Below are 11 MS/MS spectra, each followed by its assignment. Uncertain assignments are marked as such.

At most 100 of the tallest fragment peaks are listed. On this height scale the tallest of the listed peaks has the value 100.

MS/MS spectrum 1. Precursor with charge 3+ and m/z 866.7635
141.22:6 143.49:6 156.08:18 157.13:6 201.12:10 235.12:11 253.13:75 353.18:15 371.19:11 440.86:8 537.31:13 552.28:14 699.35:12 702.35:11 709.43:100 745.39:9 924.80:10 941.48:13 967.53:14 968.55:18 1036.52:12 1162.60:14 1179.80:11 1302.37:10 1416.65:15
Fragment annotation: 253.13 y2; 156.08 y1; 1416.65 b13; 353.18 internal-IQE-18; 552.28 y5; 941.48 y8; 699.35 y6; 235.12 y2-18; 371.19 internal-IQE
Possible sequences:
#1 SSVSDLSEHVFDLIQELFAIDPH (0.90)
Calculated monoisotopic mass: 2597.2649 Da; Error: +1.4 ppm; Cleavages seen: 6 of 22

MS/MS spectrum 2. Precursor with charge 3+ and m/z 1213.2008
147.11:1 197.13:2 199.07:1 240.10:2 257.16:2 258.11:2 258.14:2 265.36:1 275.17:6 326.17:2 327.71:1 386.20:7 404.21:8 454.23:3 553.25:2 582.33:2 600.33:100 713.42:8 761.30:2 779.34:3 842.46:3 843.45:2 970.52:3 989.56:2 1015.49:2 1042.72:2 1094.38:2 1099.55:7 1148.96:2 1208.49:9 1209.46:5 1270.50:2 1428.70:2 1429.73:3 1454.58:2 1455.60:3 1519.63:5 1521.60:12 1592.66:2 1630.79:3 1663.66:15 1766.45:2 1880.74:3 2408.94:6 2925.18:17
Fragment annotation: 600.33 y5; 2925.18 b27; 1663.66 b16; 1521.60 b14; 1208.49 b11; 404.21 y3; 713.42 y6; 1099.55 y9; 386.20 y3-18; 2408.94 b23-17; 275.17 y2; 1519.63 b28(2+); 779.34 b7; 970.52 y8; 454.23 internal-PVEQ; 842.46 y7; 1454.58 b27-17(2+); 1428.70 y12; 1592.66 b15; 1148.96 b22(2+); 258.14 y2-17; 326.17 internal-PVE; 582.33 y5-18; 197.13 internal-PV; 240.10 internal-EQ-18; 553.25 b5; 257.16 y2-18; 258.11 internal-EQ; 761.30 b14(2+); 147.11 y1
Possible sequences:
#1 NGFPHPEPDCNPSEAASEESNSEIEQEIPVEQK (0.90)

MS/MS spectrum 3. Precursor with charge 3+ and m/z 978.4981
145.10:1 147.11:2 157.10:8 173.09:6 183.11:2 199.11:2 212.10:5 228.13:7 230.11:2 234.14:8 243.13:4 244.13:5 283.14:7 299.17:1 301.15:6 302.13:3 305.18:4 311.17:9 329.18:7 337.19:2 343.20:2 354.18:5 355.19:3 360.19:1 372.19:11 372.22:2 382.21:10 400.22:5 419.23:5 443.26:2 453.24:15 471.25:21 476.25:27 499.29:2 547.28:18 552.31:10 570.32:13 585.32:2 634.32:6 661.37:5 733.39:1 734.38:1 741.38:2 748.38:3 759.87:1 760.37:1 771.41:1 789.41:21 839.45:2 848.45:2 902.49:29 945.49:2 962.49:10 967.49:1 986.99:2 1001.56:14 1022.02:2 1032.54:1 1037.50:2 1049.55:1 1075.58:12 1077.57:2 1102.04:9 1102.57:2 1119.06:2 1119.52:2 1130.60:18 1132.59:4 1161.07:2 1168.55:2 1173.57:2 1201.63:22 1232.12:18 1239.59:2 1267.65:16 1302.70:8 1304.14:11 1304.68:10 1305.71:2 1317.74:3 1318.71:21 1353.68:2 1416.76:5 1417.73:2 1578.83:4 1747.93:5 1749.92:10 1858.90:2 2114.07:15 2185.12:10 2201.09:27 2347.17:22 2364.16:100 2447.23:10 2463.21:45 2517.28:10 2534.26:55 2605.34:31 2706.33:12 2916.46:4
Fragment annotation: 2364.16 y22; 2534.26 y24; 2463.21 y23; 2605.34 y25; 902.49 y9; 2201.09 y21; 476.25 y5; 1201.63 y12; 471.25 b6; 789.41 y8; 547.28 y6; 1232.12 y23(2+); 1130.60 y11; 1267.65 y24(2+); 453.24 b6-18; 2114.07 y20; 1001.56 y10; 570.32 b7; 1075.58 b12; 2706.33 y26; 962.49 b11; 552.31 b7-18; 382.21 b5-18; 311.17 b4-18; 157.10 b2; 234.14 y2; 1302.70 y13; 329.18 b4; 228.13 b3; 301.15 internal-GATA; 173.09 internal-AT; 244.13 internal-ATA; 400.22 b5; 419.23 y4; 243.13 internal-LE; 1578.83 y15; 305.18 y3; 302.13 internal-TAE; 343.20 internal-TAAV; 1022.02 y19(2+); 1417.73 y28(2+); 230.11 y5-17(2+); 443.26 a6; 372.22 a5; 1353.68 y26(2+); 147.11 y1; 1858.90 y17; 1173.57 y22-18(2+); 733.39 b8; 145.10 internal-AT-28; 771.41 y8-18
Possible sequences:
#1 VGATAAVYSAAILEYLTAEVLELAGNASK, carrying a calcium ion in place of two protons (+37.947 Da) at an undetermined site (0.90)

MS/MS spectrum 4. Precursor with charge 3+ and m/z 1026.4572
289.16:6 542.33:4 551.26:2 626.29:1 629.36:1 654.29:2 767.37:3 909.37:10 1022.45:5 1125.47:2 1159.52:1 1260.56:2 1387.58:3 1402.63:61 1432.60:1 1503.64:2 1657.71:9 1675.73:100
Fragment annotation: 1402.63 b12; 1503.64 b13; 1260.56 y22(2+); 1125.47 b20(2+)
Possible sequences:
#1 PQFQGHSQSFEETTSQIDDSFSTKSCR (0.40)

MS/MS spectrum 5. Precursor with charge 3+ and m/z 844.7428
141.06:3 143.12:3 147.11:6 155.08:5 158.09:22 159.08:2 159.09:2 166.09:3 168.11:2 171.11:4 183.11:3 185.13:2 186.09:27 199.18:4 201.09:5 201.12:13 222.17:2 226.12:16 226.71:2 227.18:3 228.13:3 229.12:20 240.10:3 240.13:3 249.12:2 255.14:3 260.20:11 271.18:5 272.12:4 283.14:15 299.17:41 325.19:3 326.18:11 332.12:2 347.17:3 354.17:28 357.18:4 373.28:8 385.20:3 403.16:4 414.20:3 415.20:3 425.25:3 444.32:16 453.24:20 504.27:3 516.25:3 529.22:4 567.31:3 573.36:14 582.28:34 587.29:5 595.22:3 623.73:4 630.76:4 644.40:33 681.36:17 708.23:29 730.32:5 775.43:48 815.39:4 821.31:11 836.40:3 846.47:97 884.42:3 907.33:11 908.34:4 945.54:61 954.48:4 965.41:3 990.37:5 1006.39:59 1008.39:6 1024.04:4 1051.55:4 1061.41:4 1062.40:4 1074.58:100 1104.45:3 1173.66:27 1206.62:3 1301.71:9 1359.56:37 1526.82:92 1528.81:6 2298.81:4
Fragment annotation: 1074.58 y10; 846.47 y8; 1526.82 y16; 945.54 y9; 1006.39 b9; 775.43 y7; 299.17 b3; 1359.56 b14; 644.40 y6; 354.17 internal-PGAGA; 186.09 b2; 1173.66 y11; 158.09 a2; 229.12 internal-ID; 453.24 internal-PGAGAV; 226.12 internal-PGA; 444.32 y4; 283.14 internal-PGAG; 573.36 y5; 201.12 internal-ID-28; 907.33 b8; 260.20 y2; 1301.71 y13; 373.28 y3; 147.11 y1; 201.09 internal-AE; 155.08 internal-PG; 271.18 a3; 357.18 internal-GAVE; 529.22 b5; 171.11 internal-AV; 272.12 internal-AEA; 199.18 internal-LI-28; 228.13 internal-GAV; 325.19 internal-VPGA; 385.20 internal-AEAL; 143.12 internal-AV-28; 414.20 b4; 227.18 internal-LI; 185.13 internal-AI; 332.12 internal-MAE
Possible sequences:
#1 NAIDDGC(+119.00)VVPGAGAVEVAMAEALIK (0.85)
Calculated monoisotopic mass: 2531.2070 Da; Error: -0.2 ppm; Cleavages seen: 18 of 24

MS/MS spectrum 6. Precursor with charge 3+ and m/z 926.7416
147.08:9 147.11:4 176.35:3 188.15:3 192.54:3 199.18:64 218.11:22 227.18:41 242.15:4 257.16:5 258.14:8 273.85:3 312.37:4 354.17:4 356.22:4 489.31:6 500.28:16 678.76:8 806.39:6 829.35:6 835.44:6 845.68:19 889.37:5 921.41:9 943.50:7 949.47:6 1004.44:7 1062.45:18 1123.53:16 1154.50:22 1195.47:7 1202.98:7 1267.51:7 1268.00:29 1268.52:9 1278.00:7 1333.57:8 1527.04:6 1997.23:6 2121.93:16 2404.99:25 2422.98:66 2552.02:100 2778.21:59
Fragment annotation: 2552.02 y23; 2422.98 y22; 199.18 a2; 227.18 b2; 1268.00 y23-17(2+); 2404.99 y22-18; 1154.50 y21(2+); 2121.93 y19; 1123.53 y10; 258.14 y2-17; 1267.51 y23-18(2+); 1202.98 y22-18(2+); 949.47 y8; 489.31 y4; 835.44 y7; 257.16 y2-18; 147.11 y1; 242.15 internal-IQ; 356.22 b3
Possible sequences:
#1 LLEDGEDFNLGDALDSSNSMQTIQK + a calcium ion in place of two protons (+37.947 Da) (site open) (0.40)

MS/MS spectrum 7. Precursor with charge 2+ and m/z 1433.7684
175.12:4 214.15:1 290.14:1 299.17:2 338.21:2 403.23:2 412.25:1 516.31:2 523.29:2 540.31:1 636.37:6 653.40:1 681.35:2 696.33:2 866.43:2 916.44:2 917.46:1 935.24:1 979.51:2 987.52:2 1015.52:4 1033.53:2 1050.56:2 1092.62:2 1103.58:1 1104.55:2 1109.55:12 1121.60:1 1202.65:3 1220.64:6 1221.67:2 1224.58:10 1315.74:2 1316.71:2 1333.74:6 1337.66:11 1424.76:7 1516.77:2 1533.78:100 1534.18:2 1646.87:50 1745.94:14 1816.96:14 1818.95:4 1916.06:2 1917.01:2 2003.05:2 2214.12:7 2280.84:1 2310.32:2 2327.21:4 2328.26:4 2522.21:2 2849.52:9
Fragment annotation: 1533.78 y13; 1646.87 y14; 1745.94 y15; 1816.96 y16; 1109.55 y9; 1337.66 y11; 1224.58 y10; 1424.76 precursor-18(2+); 2214.12 y21; 636.37 b6-17; 1333.74 b14; 1220.64 b13; 175.12 y1; 2327.21 y22; 1202.65 b13-18; 299.17 internal-LGQ; 1316.71 b14-17; 523.29 b5-17; 1516.77 y13-17; 338.21 b3-17; 516.31 y4; 403.23 y3; 1104.55 b12-17; 1050.56 b11; 2003.05 y18; 1315.74 b14-18; 1916.06 y17; 1033.53 b11-17; 290.14 y2; 1121.60 b12; 540.31 b5; 1103.58 b12-18; 214.15 a2; 412.25 b4; 653.40 b6
Possible sequences:
#1 QILGQLD(-18.01)GGSVAVLPVIDSTNQYLLDR (0.70)
#2 QILGQLDGGS(-18.01)VAVLPVIDSTNQYLLDR (0.20)
The peaks do not settle the modification site.

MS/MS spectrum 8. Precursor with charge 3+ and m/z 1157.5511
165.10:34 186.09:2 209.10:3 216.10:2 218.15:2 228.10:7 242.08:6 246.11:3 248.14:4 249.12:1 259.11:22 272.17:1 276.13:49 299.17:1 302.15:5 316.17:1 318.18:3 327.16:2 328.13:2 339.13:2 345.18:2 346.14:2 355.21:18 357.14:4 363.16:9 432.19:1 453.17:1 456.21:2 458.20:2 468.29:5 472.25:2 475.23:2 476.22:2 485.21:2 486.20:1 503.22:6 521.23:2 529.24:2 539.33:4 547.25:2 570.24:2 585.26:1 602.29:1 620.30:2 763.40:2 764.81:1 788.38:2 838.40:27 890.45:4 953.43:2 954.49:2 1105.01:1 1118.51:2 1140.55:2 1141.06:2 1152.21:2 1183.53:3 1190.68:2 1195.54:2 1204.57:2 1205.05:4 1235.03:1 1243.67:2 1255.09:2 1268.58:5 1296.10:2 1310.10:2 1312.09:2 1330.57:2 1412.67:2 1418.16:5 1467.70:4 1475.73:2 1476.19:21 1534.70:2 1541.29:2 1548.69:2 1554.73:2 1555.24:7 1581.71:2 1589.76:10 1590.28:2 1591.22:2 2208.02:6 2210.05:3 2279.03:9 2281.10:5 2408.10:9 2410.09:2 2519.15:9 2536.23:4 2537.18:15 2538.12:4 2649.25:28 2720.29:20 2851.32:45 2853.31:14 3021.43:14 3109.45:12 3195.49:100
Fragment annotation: 3195.49 y30; 276.13 b2; 2851.32 y26; 259.11 b2-17; 355.21 y3; 3021.43 y28; 1589.76 y30-17(2+); 363.16 b3; 228.10 internal-SSA-18; 1555.24 y29(2+) iso1; 503.22 b5-18; 468.29 y4; 2281.10 y21; 539.33 y5; 248.14 a2; 318.18 internal-GLF; 209.10 internal-HA; 246.11 internal-SSA; 2210.05 y20; 345.18 internal-SSAV; 218.15 y2; 216.10 internal-QS; 620.30 b6; 1141.06 y21(2+); 1554.73 y29(2+); 1475.73 y27(2+); 521.23 b5; 346.14 b3-17; 602.29 b6-18; 432.19 b4-18
Possible sequences:
#1 FQSSAVM(+15.99)ALQE(-18.01)ACEAYLVGLFEDTNLCAIHAK (0.20)
#2 FQSS(-18.01)AVM(+15.99)ALQEACEAYLVGLFEDTNLCAIHAK (0.20)
The peaks do not settle the modification site.

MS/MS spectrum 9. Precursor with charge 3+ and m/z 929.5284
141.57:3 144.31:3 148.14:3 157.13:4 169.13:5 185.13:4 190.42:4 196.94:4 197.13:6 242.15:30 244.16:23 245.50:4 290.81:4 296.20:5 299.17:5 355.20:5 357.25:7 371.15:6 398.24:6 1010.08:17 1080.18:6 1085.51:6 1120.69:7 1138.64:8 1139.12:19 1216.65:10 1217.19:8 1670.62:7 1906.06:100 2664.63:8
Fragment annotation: 1906.06 y17; 242.15 b3; 244.16 y2; 1010.08 y18(2+); 357.25 y3; 197.13 internal-PV; 296.20 internal-PVV; 169.13 internal-PV-28; 185.13 b2; 157.13 a2
Possible sequences:
#1 ALGLGVEQLPVVFEDVVLHQ(+0.98)ATILPK (0.70)

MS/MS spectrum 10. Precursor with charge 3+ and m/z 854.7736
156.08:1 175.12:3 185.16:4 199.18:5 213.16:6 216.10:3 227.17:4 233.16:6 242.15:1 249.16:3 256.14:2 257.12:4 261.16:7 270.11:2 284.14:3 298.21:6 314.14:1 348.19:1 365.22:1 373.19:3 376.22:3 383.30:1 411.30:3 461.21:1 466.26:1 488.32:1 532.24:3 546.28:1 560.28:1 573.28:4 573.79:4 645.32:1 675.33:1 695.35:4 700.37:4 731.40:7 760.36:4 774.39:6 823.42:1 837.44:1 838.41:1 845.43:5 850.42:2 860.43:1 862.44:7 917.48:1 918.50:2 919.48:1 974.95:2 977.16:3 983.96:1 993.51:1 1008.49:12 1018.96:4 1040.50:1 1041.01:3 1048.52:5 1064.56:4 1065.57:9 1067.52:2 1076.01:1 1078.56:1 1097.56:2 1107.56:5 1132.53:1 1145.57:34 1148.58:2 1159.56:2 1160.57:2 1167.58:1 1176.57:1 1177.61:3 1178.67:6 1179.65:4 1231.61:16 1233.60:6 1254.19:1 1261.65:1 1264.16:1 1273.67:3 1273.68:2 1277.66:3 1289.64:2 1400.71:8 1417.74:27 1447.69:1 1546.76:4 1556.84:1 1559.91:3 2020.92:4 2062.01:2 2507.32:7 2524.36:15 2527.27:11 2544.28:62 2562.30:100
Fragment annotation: 2562.30 precursor; 1145.57 y10; 1417.74 b13; 1400.71 b13-17; 862.44 y8; 731.40 y7; 298.21 internal-ALL; 845.43 y8-17; 1048.52 y9; 573.79 y10(2+) iso1; 700.37 b13-18(2+); 573.28 y10(2+); 257.12 b3; 411.30 internal-ALLL; 1041.01 y18(2+) iso1; 175.12 y1; 974.95 y17-18(2+); 1273.68 y11; 1289.64 b12; 2062.01 y18-18; 488.32 y4; 242.15 internal-GAL; 1040.50 y18(2+); 466.26 b5-17; 983.96 y17(2+); 1176.57 b11; 1556.84 y14; 1261.65 a12
Possible sequences:
#1 QGALLLEQDGIIKPWMGGEISLR, carrying a calcium ion in place of two protons (+37.947 Da) at an undetermined site (0.90)

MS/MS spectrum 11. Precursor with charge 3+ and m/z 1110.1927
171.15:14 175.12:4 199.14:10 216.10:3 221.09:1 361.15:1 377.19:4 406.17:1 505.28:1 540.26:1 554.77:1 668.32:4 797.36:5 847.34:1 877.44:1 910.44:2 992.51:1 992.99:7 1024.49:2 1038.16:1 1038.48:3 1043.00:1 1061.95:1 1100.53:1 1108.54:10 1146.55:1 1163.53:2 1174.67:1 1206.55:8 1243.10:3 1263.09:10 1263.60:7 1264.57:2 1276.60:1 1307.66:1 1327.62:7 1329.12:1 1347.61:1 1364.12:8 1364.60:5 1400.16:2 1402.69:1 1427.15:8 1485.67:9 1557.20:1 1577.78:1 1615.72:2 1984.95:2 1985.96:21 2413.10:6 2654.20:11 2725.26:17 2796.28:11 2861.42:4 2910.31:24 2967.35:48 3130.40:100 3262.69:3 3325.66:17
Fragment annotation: 3130.40 y30; 2967.35 y29; 2910.31 y28; 2725.26 y25; 171.15 a2; 2654.20 y24; 2796.28 y26; 1263.09 y23(2+); 199.14 b2; 1427.15 y27(2+); 1206.55 y22(2+); 1327.62 y24(2+); 797.36 y6; 175.12 y1; 668.32 y5; 377.19 y3; 216.10 internal-SQ; 1163.53 y21-17(2+); 910.44 y7; 540.26 y4; 1043.00 b22-17(2+); 1557.20 y30-17(2+); 221.09 internal-YG
Possible sequences:
#1 VVYGGGAAEIS(-18.01)CALAVSQEADKCP(+15.99)TLEQYAMR (0.40)

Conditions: The sample was sourced from Homo sapiens. The study develops a BioID proximity-labelling design for endogenous p53 in which a T2A-BirA* module is knocked into the TP53 locus and a base editor converts T2A cleavage into a p53-BirA* fusion, giving isogenic control and bait populations. Endogenous-design samples are compared with forced overexpression of p53-BirA* and parental controls by label-free quantification after doxorubicin treatment, in biological triplicate. HCT116 cells, doxorubicin 1 µM and biotin 50 µM for 24 h, RIPA lysis, streptavidin bead enrichment of biotinylated proteins, on-bead trypsin digestion, label-free LC-MS/MS on Q Exactive (HCD). Proteins were digested with trypsin. Which instrument? Q Exactive. Peaks come from MaxQuant's processed lists, in which most multiply charged fragments are given as 1+.